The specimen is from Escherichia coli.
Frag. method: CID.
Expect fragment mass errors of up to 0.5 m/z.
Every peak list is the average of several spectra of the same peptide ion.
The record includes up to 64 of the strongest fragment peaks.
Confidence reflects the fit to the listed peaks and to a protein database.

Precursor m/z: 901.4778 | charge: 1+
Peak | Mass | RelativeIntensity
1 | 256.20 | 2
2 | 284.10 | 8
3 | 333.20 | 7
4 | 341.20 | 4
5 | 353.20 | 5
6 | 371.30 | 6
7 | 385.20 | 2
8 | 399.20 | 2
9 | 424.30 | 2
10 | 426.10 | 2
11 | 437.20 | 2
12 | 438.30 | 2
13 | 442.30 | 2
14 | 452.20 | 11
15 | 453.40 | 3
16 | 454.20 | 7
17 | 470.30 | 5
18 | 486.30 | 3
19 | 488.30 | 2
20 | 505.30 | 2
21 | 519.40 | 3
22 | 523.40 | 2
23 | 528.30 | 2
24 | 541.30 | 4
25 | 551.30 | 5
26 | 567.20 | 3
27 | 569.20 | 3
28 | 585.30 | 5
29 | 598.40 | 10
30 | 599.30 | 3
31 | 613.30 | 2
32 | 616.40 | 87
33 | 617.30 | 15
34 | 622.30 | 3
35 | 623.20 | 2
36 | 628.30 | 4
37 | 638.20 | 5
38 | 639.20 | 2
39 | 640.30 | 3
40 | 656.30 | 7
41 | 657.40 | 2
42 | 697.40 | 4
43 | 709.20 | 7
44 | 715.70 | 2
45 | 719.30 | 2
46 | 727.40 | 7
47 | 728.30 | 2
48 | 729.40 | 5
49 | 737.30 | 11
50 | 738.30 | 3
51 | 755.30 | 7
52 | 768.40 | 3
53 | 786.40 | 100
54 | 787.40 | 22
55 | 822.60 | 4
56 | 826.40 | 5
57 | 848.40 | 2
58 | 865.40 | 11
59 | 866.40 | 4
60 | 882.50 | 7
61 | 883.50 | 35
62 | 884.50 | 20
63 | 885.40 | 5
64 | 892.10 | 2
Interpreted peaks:
- y(5), 616.40
- y(7) +GL, 786.40
- y(5)-18, 598.40
- b(7)-18, 737.30
- precursor-18, 883.50
- y(5)-18+i, 599.30
- y(5)+i, 617.30
- b(7)-18+i, 738.30
- y(7)+i, 787.40
Peptide candidates:
- DGLPWSVK | very high, 99%
Molecular formula: C42H64N10O12
Taxon: Escherichia coli
Residues the ladder does not order: G2-L3, P4-K8